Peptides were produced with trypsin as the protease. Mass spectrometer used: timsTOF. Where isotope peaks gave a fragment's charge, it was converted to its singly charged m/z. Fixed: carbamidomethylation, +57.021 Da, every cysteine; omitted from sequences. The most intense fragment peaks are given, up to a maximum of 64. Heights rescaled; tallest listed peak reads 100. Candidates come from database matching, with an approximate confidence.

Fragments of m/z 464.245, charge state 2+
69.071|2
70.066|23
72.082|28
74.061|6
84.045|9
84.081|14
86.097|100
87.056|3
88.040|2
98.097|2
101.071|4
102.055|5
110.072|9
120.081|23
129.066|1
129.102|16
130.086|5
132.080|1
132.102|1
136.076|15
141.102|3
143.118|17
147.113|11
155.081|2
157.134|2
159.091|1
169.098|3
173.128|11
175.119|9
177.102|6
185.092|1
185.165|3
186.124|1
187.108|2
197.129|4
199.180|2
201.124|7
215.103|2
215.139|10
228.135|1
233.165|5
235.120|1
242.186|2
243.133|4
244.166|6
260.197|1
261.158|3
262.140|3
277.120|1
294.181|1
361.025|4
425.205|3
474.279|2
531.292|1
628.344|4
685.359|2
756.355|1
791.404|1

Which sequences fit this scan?
#1 LEFLYDK, probability 0.95

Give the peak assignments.
84.045 immonium E-H2O
84.081 immonium K-NH3
86.097 immonium L/I
88.040 immonium D
102.055 immonium E
120.081 immonium F
129.102 y1-H2O
130.086 y1-NH3
136.076 immonium Y
147.113 y1
215.139 a2
233.165 internal FL-CO
243.133 b2
261.158 internal FL
262.140 y2
277.120 internal EF
425.205 y3
685.359 y5

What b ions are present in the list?
b2.

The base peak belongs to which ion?
mz=86.097; ion=immonium L/I; description=the immonium ion of leucine or isoleucine